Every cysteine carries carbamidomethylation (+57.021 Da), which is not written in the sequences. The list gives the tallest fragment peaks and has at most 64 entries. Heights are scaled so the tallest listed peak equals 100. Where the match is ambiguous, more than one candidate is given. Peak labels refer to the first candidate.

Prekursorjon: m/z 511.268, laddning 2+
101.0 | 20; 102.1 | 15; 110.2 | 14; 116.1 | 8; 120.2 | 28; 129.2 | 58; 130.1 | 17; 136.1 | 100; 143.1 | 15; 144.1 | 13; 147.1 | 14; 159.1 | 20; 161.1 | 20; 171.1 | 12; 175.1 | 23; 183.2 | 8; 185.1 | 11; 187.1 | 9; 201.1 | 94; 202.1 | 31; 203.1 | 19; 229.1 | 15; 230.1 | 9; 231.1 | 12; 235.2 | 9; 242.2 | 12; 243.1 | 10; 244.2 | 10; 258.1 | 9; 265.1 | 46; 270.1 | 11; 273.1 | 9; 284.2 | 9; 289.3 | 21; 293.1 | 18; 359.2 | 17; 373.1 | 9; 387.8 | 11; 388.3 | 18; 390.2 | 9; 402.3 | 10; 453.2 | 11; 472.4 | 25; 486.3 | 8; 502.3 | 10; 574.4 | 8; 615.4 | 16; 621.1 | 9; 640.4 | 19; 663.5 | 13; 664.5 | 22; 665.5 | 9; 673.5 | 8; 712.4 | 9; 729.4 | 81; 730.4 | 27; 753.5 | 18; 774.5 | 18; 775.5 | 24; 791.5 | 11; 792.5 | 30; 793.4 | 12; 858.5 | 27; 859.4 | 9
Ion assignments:
175.1 y(1)
359.2 y(3)
472.4 y(4)
615.4 y(5)
729.4 y(6)
858.5 y(7)
293.1 b(2)
712.4 y(6)-NH3
390.2 b(3)-NH3
265.1 a(2)
502.3 prec-H2O++
730.4 y(6) 13C
859.4 y(7) 13C
Shortlist:
  YENE[+14.0157]LALR 85%
  something else 15%
Mods: methylation on E4; Chemical formula: C45H72N12O15; Explained intensity: 25%; Cleavages seen: 6 of 7; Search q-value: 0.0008; Neutral mass: 1020.521 Da

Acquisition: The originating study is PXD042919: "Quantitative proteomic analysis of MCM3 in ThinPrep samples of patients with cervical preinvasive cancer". The material is from Homo sapiens. Conditions of this sample: material: cervical cytology cells (ThinPrep liquid-based sample); method: Orbitrap Fusion, DDA. Digestion: trypsin. Fragment m/z values are accurate only to about 0.5.